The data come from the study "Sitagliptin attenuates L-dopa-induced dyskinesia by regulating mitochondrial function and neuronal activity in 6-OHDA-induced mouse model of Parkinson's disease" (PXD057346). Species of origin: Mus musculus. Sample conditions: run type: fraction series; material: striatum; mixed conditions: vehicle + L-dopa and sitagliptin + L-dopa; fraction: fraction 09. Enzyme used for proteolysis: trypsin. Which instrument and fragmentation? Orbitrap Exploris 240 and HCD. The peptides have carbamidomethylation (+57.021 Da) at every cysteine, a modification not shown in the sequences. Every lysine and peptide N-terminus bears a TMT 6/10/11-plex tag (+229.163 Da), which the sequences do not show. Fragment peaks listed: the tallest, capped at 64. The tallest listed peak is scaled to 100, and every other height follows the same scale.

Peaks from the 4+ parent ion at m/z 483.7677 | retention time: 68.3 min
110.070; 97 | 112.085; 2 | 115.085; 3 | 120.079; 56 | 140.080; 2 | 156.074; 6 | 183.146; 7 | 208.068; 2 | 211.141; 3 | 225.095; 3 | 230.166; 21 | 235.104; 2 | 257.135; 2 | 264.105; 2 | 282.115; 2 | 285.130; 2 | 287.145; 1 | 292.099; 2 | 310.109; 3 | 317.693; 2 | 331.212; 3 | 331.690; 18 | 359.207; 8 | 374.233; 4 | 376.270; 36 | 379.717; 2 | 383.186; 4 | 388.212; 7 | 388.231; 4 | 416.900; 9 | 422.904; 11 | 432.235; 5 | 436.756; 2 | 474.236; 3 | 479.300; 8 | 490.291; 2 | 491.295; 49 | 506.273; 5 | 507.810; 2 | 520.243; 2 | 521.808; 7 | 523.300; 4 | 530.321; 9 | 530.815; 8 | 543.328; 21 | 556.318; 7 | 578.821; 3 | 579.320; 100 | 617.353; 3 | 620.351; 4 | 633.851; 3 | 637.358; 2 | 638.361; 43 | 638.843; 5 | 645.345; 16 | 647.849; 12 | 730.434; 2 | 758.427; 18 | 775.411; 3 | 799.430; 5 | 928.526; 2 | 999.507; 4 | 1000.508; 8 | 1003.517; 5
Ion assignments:
* 110.070 = imm. H
* 112.085 = imm. R-NH3
* 120.079 = imm. F
* 183.146 = int. LP-CO
* 211.141 = int. LP
* 230.166 = intact tag
* 257.135 = int. HF-CO
* 285.130 = int. HF
* 310.109 = int. GN(+0.98)H
* 331.212 = a1
* 331.690 = b3++
* 359.207 = b1
* 376.270 = y1
* 379.717 = b4-NH3++
* 383.186 = int. PIGN(+0.98)
* 388.212 = y4++
* 388.231 = b4++
* 432.235 = b9+++
* 436.756 = b5++
* 474.236 = y6++
* 491.295 = y2
* 506.273 = b2
* 520.243 = int. PIGN(+0.98)H
* 521.808 = b7++
* 579.320 = b8++
* 620.351 = y3-H2O
* 638.361 = y3
* 638.843 = b9-H2O++
* 645.345 = b3-NH3
* 647.849 = b9++
* 758.427 = b4-NH3
* 775.411 = y4
Proposed sequence: EFRLPIGN(+0.98)HFDK 0.99
Chemical formula: C84[13C]8H140N20[15N]2O23; Calculated monoisotopic mass: 1931.0671 Da; Precursor mass error: -13.1 ppm; Explained intensity: 79%; Cleavages seen: 11 of 11; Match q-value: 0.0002; Protein match: NADH dehydrogenase [ubiquinone] 1 alpha subcomplex assembly factor 4 (Ndufaf4, Q9D1H6); Location: 91-102